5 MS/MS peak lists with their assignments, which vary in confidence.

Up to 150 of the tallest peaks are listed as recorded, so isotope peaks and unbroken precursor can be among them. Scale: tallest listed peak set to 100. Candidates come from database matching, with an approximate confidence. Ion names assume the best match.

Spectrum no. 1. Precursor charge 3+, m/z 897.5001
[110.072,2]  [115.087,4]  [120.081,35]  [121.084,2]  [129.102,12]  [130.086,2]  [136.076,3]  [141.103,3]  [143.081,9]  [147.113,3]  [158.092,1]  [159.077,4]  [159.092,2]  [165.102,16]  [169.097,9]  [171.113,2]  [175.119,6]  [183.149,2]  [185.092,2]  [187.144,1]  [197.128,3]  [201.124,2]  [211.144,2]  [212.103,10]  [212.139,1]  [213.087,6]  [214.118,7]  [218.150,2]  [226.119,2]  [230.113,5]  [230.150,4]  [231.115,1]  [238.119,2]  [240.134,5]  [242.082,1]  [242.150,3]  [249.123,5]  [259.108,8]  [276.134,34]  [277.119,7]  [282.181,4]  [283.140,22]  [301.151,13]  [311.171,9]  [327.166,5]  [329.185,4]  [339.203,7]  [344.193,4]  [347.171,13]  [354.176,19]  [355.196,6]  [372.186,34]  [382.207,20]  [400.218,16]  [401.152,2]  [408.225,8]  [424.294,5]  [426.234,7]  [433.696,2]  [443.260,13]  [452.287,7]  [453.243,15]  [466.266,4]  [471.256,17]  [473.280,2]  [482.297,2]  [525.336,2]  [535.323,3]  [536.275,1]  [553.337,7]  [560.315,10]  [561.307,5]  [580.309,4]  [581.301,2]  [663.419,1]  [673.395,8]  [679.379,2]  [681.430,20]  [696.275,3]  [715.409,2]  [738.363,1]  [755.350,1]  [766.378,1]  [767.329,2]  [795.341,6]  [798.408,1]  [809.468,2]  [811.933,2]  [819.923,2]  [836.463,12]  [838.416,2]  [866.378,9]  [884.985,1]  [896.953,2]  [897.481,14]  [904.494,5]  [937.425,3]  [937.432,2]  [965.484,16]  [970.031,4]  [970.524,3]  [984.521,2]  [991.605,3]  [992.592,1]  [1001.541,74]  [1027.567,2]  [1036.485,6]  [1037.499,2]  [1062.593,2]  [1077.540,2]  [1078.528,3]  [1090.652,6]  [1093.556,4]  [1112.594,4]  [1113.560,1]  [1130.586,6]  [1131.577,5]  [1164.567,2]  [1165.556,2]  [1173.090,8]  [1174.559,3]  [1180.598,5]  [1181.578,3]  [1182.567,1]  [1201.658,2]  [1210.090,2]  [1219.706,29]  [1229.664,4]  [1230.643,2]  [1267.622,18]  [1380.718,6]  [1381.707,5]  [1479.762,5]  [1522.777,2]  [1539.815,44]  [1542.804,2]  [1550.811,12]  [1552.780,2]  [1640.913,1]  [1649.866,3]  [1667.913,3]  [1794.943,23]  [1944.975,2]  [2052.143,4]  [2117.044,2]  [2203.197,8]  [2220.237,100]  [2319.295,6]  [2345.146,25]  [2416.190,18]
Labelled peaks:
147.113  y_1
218.150  y_2
466.266  y_4
580.309  y_5
679.379  y_6
904.494  y_8
1001.541  y_9
1130.586  y_10
1539.815  y_14
1667.913  y_15
884.985  y_16 2+
970.031  y_18 2+
2052.143  y_19
2220.237  y_21
2319.295  y_22
143.081  b_2
214.118  b_3
301.151  b_4
372.186  b_5
471.256  b_6
129.102  y_1-H2O
130.086  y_1-NH3
201.124  y_2-NH3
984.521  y_9-NH3
1113.560  y_10-NH3
1522.777  y_14-NH3
2203.197  y_21-NH3
283.140  b_4-H2O
354.176  b_5-H2O
453.243  b_6-H2O
115.087  a_2
344.193  a_5
443.260  a_6
141.103  internal PA-CO
159.077  internal AS
169.097  internal PA
171.113  internal AV
197.128  internal VP
212.103  internal PN
212.139  internal TK-H2O
226.119  internal PQ
230.113  internal AAS
230.150  internal TK
231.115  internal FT-H2O
242.150  internal ALG
249.123  internal FT
282.181  internal PAL
311.171  internal PNV
339.203  internal AVPA
355.196  internal SAVP
452.287  internal PALGL
553.337  internal PALGLT
120.081  immonium F
121.084  immonium F isotope
Peptide: AAASAVPALGLTKPNVVEPPQVNFTAK (0.99)

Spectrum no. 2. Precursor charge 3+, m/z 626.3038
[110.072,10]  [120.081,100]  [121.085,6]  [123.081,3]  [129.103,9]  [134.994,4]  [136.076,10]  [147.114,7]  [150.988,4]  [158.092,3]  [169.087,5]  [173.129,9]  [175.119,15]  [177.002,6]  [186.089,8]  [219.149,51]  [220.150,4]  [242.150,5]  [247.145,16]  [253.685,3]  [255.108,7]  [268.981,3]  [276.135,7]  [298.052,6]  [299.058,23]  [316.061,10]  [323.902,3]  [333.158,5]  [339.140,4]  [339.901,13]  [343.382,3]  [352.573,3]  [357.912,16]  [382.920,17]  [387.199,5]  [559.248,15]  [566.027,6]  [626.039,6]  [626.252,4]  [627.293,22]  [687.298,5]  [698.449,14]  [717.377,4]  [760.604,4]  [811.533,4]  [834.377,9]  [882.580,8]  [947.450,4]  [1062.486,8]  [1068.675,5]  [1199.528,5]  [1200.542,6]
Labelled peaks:
175.119  y_1
387.199  y_3
559.248  y_5
687.298  y_6
834.377  y_7
947.450  y_8
1062.486  y_9
1199.528  y_10
247.145  b_2
158.092  y_1-NH3
219.149  a_2
186.089  internal QG
276.135  internal FQ
333.158  internal FQG
110.072  immonium H
120.081  immonium F
121.085  immonium F isotope
Peptide: FVFQGVHDIFQGS[Formyl]PDR (0.90)

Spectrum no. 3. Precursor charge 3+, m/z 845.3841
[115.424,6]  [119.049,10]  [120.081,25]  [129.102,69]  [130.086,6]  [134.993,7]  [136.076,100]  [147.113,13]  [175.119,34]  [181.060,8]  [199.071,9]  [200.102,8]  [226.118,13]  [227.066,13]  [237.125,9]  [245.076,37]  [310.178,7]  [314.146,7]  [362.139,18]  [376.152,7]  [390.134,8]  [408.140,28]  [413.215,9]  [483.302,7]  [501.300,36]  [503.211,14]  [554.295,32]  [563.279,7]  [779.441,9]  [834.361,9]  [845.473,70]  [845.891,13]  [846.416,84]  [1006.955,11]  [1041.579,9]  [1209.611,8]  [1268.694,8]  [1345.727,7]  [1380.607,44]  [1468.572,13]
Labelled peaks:
147.113  y_1
310.178  y_2
554.295  y_4
1380.607  y_10
1006.955  y_16 2+
245.076  b_2
408.140  b_3
834.361  b_7
129.102  y_1-H2O
130.086  y_1-NH3
227.066  b_2-H2O
390.134  b_3-H2O
503.211  b_4-H2O
200.102  internal AQ
314.146  internal AQN
376.152  internal PYD
120.081  immonium F
136.076  immonium Y
Peptide: EDYLAQNAFTPYDKYC[Carbamidomethyl]PFYK isolated at M+1 (0.90)

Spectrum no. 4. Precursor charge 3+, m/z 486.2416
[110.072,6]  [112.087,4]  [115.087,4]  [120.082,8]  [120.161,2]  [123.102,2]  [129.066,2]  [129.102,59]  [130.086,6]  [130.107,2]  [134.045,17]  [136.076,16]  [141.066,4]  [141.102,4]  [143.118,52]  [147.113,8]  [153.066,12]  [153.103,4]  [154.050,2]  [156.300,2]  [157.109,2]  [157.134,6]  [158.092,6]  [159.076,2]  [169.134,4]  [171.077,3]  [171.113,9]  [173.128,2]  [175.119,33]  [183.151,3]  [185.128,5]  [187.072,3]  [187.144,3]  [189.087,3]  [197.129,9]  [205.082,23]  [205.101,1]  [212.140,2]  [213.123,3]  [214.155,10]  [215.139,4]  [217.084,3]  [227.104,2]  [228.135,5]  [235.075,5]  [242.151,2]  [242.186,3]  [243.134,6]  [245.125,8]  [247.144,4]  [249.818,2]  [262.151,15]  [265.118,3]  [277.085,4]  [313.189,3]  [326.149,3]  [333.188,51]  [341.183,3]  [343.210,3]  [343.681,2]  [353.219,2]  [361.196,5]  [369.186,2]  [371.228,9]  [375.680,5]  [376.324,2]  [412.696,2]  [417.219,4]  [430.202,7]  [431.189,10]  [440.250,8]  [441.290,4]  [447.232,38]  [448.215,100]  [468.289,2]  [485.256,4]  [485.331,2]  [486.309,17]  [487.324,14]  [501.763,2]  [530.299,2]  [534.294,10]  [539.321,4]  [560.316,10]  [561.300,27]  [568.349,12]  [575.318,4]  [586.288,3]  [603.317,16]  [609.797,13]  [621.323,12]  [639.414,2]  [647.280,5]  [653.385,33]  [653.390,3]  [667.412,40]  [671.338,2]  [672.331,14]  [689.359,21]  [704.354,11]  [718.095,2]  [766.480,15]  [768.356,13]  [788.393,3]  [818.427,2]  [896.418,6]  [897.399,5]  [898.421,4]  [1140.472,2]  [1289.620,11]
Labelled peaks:
175.119  y_1
262.151  y_2
333.188  y_3
448.215  y_4
561.300  y_5
689.359  y_6
242.186  b_2
371.228  b_3
534.294  b_4
621.323  b_5
768.356  b_6
896.418  b_7
157.109  y_1-H2O
158.092  y_1-NH3
245.125  y_2-NH3
430.202  y_4-H2O
431.189  y_4-NH3
672.331  y_6-NH3
353.219  b_3-H2O
603.317  b_5-H2O
375.680  b_6-H2O 2+
112.087  immonium R-NH3
136.076  immonium Y
Peptide: KIEYSM[Oxidation]QLN[Deamidated]ASR (0.99)

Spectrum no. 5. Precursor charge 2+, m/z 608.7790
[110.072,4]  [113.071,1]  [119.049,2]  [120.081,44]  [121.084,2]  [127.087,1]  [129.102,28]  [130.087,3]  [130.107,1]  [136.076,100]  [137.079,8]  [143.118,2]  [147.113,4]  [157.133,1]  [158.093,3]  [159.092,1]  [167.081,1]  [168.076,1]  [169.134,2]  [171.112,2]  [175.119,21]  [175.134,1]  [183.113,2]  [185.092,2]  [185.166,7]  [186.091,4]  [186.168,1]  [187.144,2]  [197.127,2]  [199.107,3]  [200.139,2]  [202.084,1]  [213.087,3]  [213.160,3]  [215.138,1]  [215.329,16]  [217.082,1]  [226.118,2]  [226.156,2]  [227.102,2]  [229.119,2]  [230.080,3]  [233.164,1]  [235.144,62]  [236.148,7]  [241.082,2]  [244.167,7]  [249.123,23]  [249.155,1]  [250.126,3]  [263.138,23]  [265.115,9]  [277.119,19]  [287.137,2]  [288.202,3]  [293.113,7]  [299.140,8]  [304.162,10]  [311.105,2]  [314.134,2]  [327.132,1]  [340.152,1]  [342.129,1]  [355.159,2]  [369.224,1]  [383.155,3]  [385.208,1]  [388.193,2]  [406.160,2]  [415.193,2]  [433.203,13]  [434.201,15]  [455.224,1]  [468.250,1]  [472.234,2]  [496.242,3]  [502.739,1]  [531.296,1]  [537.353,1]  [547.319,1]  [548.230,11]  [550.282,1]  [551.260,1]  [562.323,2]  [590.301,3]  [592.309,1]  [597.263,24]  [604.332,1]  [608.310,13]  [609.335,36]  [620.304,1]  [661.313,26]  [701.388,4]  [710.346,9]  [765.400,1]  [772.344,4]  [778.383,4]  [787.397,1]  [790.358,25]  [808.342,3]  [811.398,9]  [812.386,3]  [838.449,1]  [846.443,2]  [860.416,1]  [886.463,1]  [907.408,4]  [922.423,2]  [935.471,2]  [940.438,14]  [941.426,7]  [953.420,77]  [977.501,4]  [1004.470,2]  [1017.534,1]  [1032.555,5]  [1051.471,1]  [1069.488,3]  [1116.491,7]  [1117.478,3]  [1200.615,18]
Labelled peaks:
175.119  y_1
434.201  y_4
597.263  y_5
299.140  y_5 2+
710.346  y_6
811.398  y_7
940.438  y_8
1069.488  y_9
277.119  b_2
406.160  b_3
158.093  y_1-NH3
922.423  y_8-H2O
1051.471  y_9-H2O
249.123  a_2
120.081  immonium F
136.076  immonium Y
121.084  immonium F isotope
137.079  immonium Y isotope
250.126  a_2 isotope
Peptide: FEETLYGS[Formyl]SR (0.45); else FEETLYGSS[Formyl]R (0.45)
Likely also present: VYYELDEER, charge 2, m/z 608.28; its peaks: b_2 263.138, y_2 304.162, y_3 433.203, y_4 548.230, y_5 661.313, y_6 790.358, y_7 953.420, y_8 1116.491

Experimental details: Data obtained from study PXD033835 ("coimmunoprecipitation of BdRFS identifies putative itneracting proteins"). Biological source: Brachypodium distachyon. Digestion was done with trypsin. The instrument was Q Exactive HF. Fragments with a clear isotope pattern were recalculated as singly charged ions.